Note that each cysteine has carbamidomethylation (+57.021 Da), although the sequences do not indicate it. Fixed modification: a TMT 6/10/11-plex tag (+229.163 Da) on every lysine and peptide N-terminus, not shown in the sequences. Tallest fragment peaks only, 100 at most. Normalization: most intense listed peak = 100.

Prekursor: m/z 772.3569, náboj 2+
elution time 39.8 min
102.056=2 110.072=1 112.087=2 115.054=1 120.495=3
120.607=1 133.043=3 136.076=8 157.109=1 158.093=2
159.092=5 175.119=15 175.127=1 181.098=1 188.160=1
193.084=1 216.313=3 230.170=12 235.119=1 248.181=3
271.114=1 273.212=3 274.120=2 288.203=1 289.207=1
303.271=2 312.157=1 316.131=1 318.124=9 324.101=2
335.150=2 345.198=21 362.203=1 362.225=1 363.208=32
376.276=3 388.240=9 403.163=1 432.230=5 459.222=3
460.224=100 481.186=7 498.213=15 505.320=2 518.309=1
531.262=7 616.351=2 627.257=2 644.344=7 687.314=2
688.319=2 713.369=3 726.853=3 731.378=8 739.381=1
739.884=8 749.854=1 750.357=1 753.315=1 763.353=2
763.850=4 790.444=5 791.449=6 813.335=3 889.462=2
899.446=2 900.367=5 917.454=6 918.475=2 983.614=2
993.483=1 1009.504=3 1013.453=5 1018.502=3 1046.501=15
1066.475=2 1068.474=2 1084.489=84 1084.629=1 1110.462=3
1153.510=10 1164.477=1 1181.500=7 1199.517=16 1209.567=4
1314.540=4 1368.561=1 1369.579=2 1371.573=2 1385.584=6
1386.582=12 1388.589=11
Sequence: DN[Deamidated]ALSWEYCR
Assignment confidence: very high, 99%
PTMs: deamidation on N2
Precursor error: +1.1 ppm
Matched intensity: 69%
Backbone bonds with an ion: 9 of 9
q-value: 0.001
Precursor neutral mass: 1542.699 Da
Explained peaks: {"102.056": "imm. E", "112.087": "imm. R-NH3", "133.043": "imm. C(cam)", "136.076": "imm. Y", "157.109": "y1-H2O", "158.093": "y1-NH3", "159.092": "imm. W", "175.119": "y1", "230.170": "cleaved tag", "274.120": "internal SW", "316.131": "internal WE", "318.124": "y2-NH3", "324.101": "internal YC", "335.150": "y2", "345.198": "b1", "403.163": "internal SWE", "432.230": "a2", "460.224": "b2", "481.186": "y3-NH3", "498.213": "y3", "531.262": "b3", "616.351": "a4", "627.257": "y4", "644.344": "b4", "713.369": "b5-H2O", "731.378": "b5", "763.353": "precursor-H2O(2+)", "763.850": "precursor-NH3(2+)", "813.335": "y5", "889.462": "a6", "899.446": "b6-H2O", "900.367": "y6", "917.454": "b6", "1013.453": "y7", "1018.502": "a7", "1046.501": "b7", "1066.475": "y8-H2O", "1084.489": "y8", "1181.500": "y9-H2O", "1199.517": "y9", "1209.567": "b8"}

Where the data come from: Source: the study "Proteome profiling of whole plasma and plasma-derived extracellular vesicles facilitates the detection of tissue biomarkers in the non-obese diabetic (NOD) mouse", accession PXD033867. The sample comes from Mus musculus. Plasma from pre-diabetic NOD mice (a type 1 diabetes model) was profiled as whole depleted plasma and as plasma-derived extracellular vesicle fractions. The aim was to test whether parallel analysis increases proteome depth and helps find tissue-enriched proteins. Experimental condition: strain: NOD; fraction: HiRIEF fraction 02. Enzyme used for proteolysis: trypsin. Acquired on Q Exactive HF with HCD.